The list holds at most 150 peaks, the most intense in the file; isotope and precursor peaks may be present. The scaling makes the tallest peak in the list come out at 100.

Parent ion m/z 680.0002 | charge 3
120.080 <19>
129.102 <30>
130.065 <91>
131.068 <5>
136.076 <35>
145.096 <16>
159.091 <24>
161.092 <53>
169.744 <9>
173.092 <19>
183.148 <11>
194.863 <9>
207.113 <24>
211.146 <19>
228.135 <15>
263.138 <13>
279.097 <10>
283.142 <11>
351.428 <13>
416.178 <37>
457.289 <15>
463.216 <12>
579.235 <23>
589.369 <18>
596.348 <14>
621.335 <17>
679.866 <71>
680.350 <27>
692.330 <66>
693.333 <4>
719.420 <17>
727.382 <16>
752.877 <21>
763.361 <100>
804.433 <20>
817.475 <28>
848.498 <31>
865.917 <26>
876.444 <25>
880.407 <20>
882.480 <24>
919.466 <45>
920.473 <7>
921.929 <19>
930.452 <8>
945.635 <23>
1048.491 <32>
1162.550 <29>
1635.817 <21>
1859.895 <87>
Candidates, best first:
- DGKDYIALNEDLRSWTAA (0.75)
- DGKDYLALNEDLRSWTAA (0.25)
The sequence fits with Ile and with Leu.
Measured neutral mass: 2036.979 Da
Fragment ions for the first candidate:
136.076: immonium Y
145.096: internal-TA-CO
159.091: immonium W
161.092: y2
173.092: internal-TA
228.135: internal-LN
279.097: internal-DY
283.142: b3-H2O
416.178: b4
463.216: internal-DYIA
579.235: b5
692.330: b6
693.333: b6 isotope
763.361: b7
804.433: y7
876.444: b8
880.407: b15-NH3++
919.466: y8
920.473: y8 isotope
930.452: b16-H2O++
1048.491: y9
1162.550: y10
1859.895: b16-H2O

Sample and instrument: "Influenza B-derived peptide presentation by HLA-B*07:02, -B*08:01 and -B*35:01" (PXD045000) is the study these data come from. The sample under study is from Homo sapiens. Sample details: strain: C1R.B*07:02; material: B-lymphoblastoid cells; genotype: transfected with HLA-B*07:02; treatment: uninfected; extract: HLA class I peptides immunopurified with W6/32 antibody; fraction: pool 7. The peptides under study were measured in the absence of a protease digestion step. MS used: Q Exactive.